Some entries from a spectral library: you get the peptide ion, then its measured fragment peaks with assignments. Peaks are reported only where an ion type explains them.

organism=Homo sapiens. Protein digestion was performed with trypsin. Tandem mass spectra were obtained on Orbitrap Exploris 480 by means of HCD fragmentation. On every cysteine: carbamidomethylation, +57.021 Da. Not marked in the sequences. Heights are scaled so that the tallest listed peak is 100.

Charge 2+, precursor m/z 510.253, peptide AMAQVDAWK
129.103 / 57 y1-H2O
130.087 / 34 y1-NH3
147.113 / 50 y1
159.093 / 22 immonium W
175.090 / 100 a2
203.084 / 54 b2
274.123 / 19 b3
333.194 / 22 y2
404.233 / 26 y3
618.324 / 35 y5
729.355 / 15 y6-NH3
746.381 / 22 y6
817.422 / 80 y7
Match confidence: confident, 99%